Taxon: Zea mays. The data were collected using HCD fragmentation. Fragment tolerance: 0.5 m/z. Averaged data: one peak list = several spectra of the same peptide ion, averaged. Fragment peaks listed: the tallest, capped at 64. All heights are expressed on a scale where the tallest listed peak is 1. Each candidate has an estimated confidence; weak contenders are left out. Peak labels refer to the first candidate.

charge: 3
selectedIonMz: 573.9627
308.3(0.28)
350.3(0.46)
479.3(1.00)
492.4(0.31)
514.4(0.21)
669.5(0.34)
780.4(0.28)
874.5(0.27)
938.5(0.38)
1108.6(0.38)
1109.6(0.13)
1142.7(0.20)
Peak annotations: 479.3 (y4); 780.4 (y7 +DSV); 938.5 (y9 +AS); 1108.6 (y11 +GI); 669.5 (b6); 1142.7 (b11); 1109.6 (y11 isotope)
Interpretation: YVVIHGIASDSVANM[+15.9949]K
Probability correct: 90%
Mods: oxidation on M15 | Formula: C75H122N20O24S | Theoretical neutral mass: 1718.8662 Da | Share of listed intensity explained: 64% | Bond coverage: 6 of 15 | Residues whose order the peaks leave open: Y1-H5, A8-S9, D10-S11, A13-K16